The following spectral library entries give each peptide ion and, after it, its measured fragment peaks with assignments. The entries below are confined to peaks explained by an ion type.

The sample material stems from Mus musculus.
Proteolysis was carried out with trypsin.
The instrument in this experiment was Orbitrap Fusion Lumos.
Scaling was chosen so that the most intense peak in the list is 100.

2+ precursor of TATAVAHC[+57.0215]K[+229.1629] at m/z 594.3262
145.097: 23 [a2]
155.082: 6 [b2-H2O]
171.113: 5 [int(AV)]
173.092: 44 [b2]
209.104: 11 [int(AH)]
226.119: 5 [int(ATA-H2O)]
230.171: 37 [cleaved tag]
244.129: 4 [int(ATA)]
256.130: 30 [b3-H2O]
272.161: 5 [int(TAV)]
274.140: 21 [b3]
298.097: 7 [int(HC[+57.0215])]
327.167: 33 [b4-H2O]
345.177: 9 [b4]
369.135: 4 [int(AHC[+57.0215])]
372.706: 12 [y4++]
376.276: 40 [y1]
536.307: 100 [y2]
673.366: 42 [y3]
744.404: 59 [y4]
843.474: 8 [y5]
914.508: 7 [y6]
1015.560: 4 [y7]
Estimated confidence: 99%

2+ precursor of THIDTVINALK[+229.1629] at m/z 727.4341
211.119: 8 [a2]
221.104: 6 [b2-H2O]
223.156: 8 [int(HI-CO)]
230.171: 96 [cleaved tag]
239.114: 100 [b2]
251.151: 6 [int(HI)]
299.172: 4 [int(INA)]
330.167: 4 [int(IDT)]
334.189: 6 [b3-H2O]
352.199: 21 [b3]
366.178: 4 [int(HID)]
376.277: 58 [y1]
449.215: 4 [b4-H2O]
467.226: 9 [b4]
489.361: 21 [y2]
550.263: 7 [b5-H2O]
560.398: 16 [y3]
649.333: 5 [b6-H2O]
657.414: 4 [y4-NH3]
674.441: 21 [y4]
787.525: 17 [y5]
886.592: 5 [y6]
987.642: 5 [y7]
1102.666: 8 [y8]
1215.750: 6 [y9]
Estimated confidence: 99%

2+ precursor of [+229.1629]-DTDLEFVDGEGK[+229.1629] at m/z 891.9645
120.081: 7 [imm F]
230.171: 88 [cleaved tag]
345.198: 26 [b1]
376.277: 11 [y1]
418.251: 10 [a2]
433.298: 27 [y2]
446.246: 5 [b2]
543.262: 6 [b3-H2O]
561.273: 100 [b3]
562.338: 3 [y3]
619.363: 48 [y4]
646.363: 5 [a4]
674.358: 18 [b4]
734.390: 13 [y5]
775.404: 9 [a5]
803.400: 46 [b5]
833.456: 10 [y6]
922.475: 9 [a6]
950.469: 18 [b6]
980.523: 5 [y7]
1049.539: 4 [b7]
1109.568: 8 [y8]
1164.566: 14 [b8]
1221.592: 3 [b9]
Estimated confidence: 99%

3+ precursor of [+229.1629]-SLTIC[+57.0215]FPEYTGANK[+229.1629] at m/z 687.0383
120.081: 80 [imm F]
133.043: 27 [imm C(cam)]
136.076: 48 [imm Y]
159.077: 6 [int(TG)]
199.108: 32 [int(PE-CO)]
227.103: 53 [int(PE)]
230.171: 82 [cleaved tag]
237.124: 6 [int(YT-CO)]
245.129: 4 [int(FP)]
247.108: 5 [int(YT-H2O)]
265.119: 7 [int(YT)]
317.203: 17 [b1]
374.172: 5 [int(FPE)]
376.277: 42 [y1]
390.167: 11 [int(PEY)]
402.292: 8 [a2]
430.287: 29 [b2]
473.293: 9 [y2-NH3]
490.320: 51 [y2]
503.340: 7 [a3]
513.324: 20 [b3-H2O]
531.335: 95 [b3]
561.357: 25 [y3]
601.353: 4 [y4-NH3]
616.424: 14 [a4]
618.378: 81 [y4]
626.409: 18 [b4-H2O]
644.419: 73 [b4]
701.415: 4 [y5-H2O]
719.426: 51 [y5]
776.455: 38 [a5]
804.450: 100 [b5]
864.479: 5 [y6-H2O]
882.489: 28 [y6]
923.524: 23 [a6]
951.518: 43 [b6]
993.521: 5 [y7-H2O]
1011.532: 8 [y7]
1108.585: 15 [y8]
1149.618: 5 [a8]
1177.614: 15 [b8]
Estimated confidence: 99%

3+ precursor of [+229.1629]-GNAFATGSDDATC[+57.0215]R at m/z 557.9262
120.081: 75 [imm F]
133.043: 3 [imm C(cam)]
158.093: 4 [y1-NH3]
159.077: 6 [int(TG)]
175.119: 22 [y1]
230.171: 37 [cleaved tag]
231.062: 4 [int(DD)]
262.086: 5 [int(TC[+57.0215])]
287.192: 5 [b1]
318.124: 9 [y2-NH3]
335.150: 5 [y2]
373.240: 6 [a2]
401.235: 34 [b2]
419.172: 4 [y3-NH3]
436.198: 13 [y3]
444.277: 38 [a3]
472.272: 100 [b3]
489.223: 4 [y4-H2O]
507.235: 33 [y4]
591.346: 23 [a4]
619.341: 56 [b4]
622.262: 25 [y5]
662.382: 6 [a5]
690.378: 25 [b5]
737.290: 14 [y6]
824.321: 11 [y7]
881.342: 22 [y8]
964.379: 4 [y9-H2O]
982.391: 7 [y9]
1035.419: 4 [y10-H2O]
1053.426: 4 [y10]
Estimated confidence: 99%